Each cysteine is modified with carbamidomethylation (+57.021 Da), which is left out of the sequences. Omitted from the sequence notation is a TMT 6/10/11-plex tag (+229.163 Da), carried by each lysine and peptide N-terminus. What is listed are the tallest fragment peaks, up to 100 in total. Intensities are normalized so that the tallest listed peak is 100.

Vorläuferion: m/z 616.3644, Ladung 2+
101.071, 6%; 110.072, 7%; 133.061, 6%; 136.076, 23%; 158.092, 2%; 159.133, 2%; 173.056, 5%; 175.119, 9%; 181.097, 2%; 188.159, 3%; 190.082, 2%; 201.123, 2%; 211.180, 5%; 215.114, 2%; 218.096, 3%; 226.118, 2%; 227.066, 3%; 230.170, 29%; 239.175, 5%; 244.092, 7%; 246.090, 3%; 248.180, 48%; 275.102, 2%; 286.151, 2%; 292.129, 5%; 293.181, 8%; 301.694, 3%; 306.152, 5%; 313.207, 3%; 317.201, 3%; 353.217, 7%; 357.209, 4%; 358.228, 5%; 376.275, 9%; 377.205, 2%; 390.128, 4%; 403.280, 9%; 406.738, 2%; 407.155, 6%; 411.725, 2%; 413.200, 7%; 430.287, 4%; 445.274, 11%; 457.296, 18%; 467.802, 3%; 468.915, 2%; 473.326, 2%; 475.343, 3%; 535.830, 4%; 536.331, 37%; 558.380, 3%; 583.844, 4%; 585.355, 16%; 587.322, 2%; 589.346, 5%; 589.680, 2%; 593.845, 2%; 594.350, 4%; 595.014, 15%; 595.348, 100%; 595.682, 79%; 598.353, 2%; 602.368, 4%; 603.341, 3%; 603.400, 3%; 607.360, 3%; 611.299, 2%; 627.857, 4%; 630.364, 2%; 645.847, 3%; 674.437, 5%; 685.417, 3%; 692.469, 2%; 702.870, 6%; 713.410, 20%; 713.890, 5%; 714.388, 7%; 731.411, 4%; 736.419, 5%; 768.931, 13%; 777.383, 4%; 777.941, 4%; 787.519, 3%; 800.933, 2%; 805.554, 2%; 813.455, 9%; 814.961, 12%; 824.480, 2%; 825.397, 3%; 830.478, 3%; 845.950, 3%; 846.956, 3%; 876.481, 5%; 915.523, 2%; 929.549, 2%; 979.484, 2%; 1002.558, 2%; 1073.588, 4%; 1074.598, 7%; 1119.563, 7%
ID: SLAETVVAGR (85%); anything else (15%)
Formula: C50[13C]4H95N14[15N]O17 | Monoisotopic mass: 1230.7135 Da | Share of listed intensity explained: 10%
What each peak is: 175.119 y1 | 915.523 y9 | 317.201 b1 | 430.287 b2 | 630.364 b4 | 731.411 b5 | 830.478 b6 | 929.549 b7 | 158.092 y1-NH3 | 215.114 y2-NH3 | 286.151 y3-NH3 | 473.326 a3 | 602.368 a4 | 607.360 precursor-H2O++ | 230.170 whole tag

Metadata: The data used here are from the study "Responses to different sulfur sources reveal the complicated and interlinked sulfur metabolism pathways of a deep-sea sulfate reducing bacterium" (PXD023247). Source organism: Oceanidesulfovibrio marinus. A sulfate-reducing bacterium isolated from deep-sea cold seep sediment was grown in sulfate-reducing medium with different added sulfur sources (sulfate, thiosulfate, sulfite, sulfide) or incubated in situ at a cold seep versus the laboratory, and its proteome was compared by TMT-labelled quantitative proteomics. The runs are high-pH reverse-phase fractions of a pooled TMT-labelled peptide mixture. The sample: run type: fraction series; strain: CS1; material: cells. Cleavage enzyme: trypsin. MS2 spectra: HCD, acquired on Q Exactive Plus.